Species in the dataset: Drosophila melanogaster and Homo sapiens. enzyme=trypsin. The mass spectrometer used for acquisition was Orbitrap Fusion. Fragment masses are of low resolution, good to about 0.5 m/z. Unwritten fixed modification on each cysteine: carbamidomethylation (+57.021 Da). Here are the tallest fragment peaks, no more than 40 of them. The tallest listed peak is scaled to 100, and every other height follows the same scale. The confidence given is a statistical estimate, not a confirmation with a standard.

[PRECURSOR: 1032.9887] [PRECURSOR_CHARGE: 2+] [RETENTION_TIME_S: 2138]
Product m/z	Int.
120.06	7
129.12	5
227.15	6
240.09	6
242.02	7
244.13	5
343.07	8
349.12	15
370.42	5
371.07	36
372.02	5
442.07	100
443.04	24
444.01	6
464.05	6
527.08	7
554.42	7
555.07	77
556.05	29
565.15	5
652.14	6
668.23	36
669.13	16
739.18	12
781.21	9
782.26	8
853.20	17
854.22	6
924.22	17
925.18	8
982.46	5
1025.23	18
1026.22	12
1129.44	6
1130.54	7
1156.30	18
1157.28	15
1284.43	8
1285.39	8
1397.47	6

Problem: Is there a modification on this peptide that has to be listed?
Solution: Yes. Present: cyclisation to pyroglutamate on the N-terminus.

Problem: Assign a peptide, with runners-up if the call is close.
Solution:
  [Gln->pyro-Glu]-QQMALLIQMTANSSTDSSR: 0.99

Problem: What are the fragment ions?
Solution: b2+ at 240.09, y2-H2O+ at 244.13, a3+ at 343.07, y3+ at 349.12, b3+ at 371.07, b3+ isotope at 372.02, b4+ at 442.07, b4+ isotope at 443.04, y4+ at 464.05, a5+ at 527.08, b5+ at 555.07, b5+ isotope at 556.05, y5+ at 565.15, y6+ at 652.14, b6+ at 668.23, b6+ isotope at 669.13, y7+ at 739.18, b7+ at 781.21, y8+ at 853.20, y8+ isotope at 854.22, y9+ at 924.22, y9+ isotope at 925.18, y10+ at 1025.23, y10+ isotope at 1026.22, y11+ at 1156.30, y11+ isotope at 1157.28, y12+ at 1284.43, y12+ isotope at 1285.39, y13+ at 1397.47